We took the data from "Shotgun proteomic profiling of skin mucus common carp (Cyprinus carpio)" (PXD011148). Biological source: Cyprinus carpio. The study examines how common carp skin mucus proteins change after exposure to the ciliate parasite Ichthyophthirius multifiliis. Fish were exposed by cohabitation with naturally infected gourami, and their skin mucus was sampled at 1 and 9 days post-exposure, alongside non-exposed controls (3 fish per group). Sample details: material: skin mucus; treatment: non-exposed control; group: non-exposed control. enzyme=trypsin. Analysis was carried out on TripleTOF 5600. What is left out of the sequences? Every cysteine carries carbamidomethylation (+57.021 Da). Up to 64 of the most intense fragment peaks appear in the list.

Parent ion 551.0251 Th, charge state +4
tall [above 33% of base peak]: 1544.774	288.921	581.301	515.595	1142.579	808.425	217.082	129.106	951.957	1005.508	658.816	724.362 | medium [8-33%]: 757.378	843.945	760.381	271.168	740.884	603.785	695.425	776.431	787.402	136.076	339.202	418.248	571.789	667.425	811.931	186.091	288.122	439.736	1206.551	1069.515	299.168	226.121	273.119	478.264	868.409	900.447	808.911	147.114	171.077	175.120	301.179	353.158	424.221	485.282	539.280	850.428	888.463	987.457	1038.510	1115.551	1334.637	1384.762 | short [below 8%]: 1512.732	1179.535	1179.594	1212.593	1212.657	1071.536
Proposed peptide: LGQSEAAPLQHNM[Oxidation]NIYKDR (99%)
Molecular formula: C93H149N29O31S; Error: +0.8 ppm; Explained intensity: 51%; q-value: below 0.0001; Order taken from the database: L1-Q3, S4-A6, N12-M13, N14-I15, K17-D18
Fragment assignments:
136.076  immonium Y
175.120  y1+
217.082  internal SE
273.119  y2-NH3+
288.122  internal SEA
299.168  b3+
339.202  internal PLQ
418.248  y3+
515.595  y12+++
539.280  y13+++
571.789  y9-CH4SO++
581.301  y4+
603.785  y9++
658.816  y10-H2O++
724.362  y11++
808.425  y6+
850.428  b9-NH3+
951.957  y16++
1069.515  y8+
1115.551  b11-NH3+
1142.579  y9-CH4SO+
1206.551  y9+
1334.637  y10+
1544.774  y12+